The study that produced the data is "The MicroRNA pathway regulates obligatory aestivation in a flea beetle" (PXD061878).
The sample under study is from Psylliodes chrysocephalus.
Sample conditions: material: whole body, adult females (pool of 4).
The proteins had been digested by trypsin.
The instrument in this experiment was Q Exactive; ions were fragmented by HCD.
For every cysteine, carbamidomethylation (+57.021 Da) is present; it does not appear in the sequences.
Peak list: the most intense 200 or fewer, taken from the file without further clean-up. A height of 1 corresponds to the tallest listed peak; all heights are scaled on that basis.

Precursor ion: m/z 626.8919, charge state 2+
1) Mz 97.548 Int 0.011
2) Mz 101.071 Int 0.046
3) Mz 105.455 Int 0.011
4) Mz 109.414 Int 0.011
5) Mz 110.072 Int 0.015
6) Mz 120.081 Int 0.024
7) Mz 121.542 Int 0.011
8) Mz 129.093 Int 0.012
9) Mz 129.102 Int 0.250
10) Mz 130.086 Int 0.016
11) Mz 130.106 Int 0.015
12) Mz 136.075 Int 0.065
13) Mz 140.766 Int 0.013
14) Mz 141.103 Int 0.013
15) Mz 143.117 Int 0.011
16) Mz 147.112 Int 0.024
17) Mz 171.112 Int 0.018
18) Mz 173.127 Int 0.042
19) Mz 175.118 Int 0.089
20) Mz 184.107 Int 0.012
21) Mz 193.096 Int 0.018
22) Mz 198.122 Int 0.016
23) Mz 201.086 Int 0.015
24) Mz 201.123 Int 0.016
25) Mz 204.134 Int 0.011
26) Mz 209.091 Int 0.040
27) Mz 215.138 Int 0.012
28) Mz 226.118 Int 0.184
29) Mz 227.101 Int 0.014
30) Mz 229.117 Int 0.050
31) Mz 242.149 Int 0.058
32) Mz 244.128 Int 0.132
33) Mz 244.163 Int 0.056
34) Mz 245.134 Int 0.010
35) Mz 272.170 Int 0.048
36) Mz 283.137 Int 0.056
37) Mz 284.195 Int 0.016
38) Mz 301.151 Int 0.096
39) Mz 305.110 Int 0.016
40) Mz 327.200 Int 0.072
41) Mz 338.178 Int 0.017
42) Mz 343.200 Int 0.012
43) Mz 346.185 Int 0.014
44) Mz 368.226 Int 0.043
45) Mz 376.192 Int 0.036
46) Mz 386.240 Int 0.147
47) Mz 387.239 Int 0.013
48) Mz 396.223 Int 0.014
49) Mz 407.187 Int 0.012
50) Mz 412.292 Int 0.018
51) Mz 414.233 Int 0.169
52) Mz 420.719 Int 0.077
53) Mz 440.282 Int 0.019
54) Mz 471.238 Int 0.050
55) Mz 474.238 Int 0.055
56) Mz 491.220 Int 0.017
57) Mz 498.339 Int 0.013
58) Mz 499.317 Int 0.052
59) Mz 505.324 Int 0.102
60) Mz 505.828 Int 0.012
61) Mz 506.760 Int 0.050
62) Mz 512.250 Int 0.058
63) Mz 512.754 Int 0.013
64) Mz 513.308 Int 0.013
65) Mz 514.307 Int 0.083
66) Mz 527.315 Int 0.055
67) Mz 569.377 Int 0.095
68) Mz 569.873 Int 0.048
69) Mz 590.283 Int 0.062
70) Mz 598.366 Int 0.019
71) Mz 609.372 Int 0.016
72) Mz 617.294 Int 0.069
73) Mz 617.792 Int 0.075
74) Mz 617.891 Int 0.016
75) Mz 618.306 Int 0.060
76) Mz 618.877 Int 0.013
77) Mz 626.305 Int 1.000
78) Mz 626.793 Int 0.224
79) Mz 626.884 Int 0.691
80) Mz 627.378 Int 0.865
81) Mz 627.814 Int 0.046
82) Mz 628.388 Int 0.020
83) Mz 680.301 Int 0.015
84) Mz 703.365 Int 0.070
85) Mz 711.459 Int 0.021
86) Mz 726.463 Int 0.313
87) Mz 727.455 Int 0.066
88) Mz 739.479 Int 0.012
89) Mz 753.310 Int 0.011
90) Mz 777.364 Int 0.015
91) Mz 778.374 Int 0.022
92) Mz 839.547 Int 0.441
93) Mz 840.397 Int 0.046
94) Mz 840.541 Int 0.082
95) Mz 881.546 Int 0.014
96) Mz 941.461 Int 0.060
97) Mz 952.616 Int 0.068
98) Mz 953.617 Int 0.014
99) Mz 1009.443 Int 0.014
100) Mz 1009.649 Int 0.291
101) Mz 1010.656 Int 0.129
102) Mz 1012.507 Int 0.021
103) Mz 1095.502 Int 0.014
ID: DKGIIVLNRPK (confident)
Modified residues: none | Elemental formula: C56H101N17O15 | Theoretical neutral mass: 1251.7663 Da | Error: +2.3 ppm | Backbone bonds with an ion: 8 of 10 | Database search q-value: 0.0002 | Protein match: 3-hydroxyisobutyryl-CoA hydrolase, mitochondrial (PSYICH_LOCUS7937, A0A9P0GDW4) | Protein positions: 40-50 | Taxon: Psylliodes chrysocephalus | Measured neutral mass: 1251.769 Da
Peak annotations:
| m/z | ion |
|---|---|
| 129.102 | y1-H2O |
| 130.086 | y1-NH3 |
| 130.106 | y1-H2O isotope |
| 143.117 | internal GI-CO |
| 147.112 | y1 |
| 171.112 | internal GI |
| 226.118 | b2-H2O |
| 227.101 | b2-NH3 |
| 244.128 | b2 |
| 244.163 | y2 |
| 283.137 | b3-H2O |
| 284.195 | internal GII |
| 301.151 | b3 |
| 327.200 | internal VLN |
| 386.240 | a4 |
| 387.239 | a4 isotope |
| 396.223 | b4-H2O |
| 412.292 | internal KGII |
| 414.233 | b4 |
| 440.282 | internal IVLN |
| 505.324 | y9²⁺ |
| 505.828 | y9²⁺ isotope |
| 514.307 | y4 |
| 527.315 | b5 |
| 569.377 | y10²⁺ |
| 609.372 | b6-NH3 |
| 617.891 | precursor-H2O²⁺ |
| 626.884 | precursor²⁺ |
| 726.463 | y6 |
| 739.479 | b7 |
| 839.547 | y7 |
| 952.616 | y8 |
| 953.617 | y8 isotope |
| 1009.649 | y9 |
| 1010.656 | y9 isotope |
Another precursor seems to contribute: AGIATHLVDSNR [z=2] - y1 175.118, b3 242.149, y3 376.192, y4 491.220, y5 590.283, y9 1012.507